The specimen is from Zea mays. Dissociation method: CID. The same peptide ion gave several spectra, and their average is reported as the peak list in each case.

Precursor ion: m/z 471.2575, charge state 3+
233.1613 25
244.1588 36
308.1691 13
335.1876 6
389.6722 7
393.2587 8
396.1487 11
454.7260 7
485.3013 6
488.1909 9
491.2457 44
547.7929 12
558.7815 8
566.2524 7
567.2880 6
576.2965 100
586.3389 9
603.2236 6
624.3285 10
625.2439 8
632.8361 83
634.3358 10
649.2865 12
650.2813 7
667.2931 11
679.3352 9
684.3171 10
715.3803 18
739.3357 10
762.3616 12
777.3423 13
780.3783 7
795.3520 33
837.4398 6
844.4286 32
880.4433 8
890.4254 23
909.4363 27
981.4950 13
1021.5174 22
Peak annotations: 233.1613 [a2], 244.1588 [y2], 308.1691 [int(GLH)], 396.1487 [int(HEE)], 485.3013 [y4], 488.1909 [int(EETQ)], 491.2457 [y8++], 547.7929 [y9++], 567.2880 [y10-H2O++], 576.2965 [y10++], 586.3389 [y5], 624.3285 [b11-H2O++], 632.8361 [y11++], 679.3352 [b6-H2O], 715.3803 [y6], 844.4286 [y7], 909.4363 [b8-H2O], 981.4950 [y8]
Leading candidate: FLGLHEETQIPK (near certain, 99%)
Modifications: none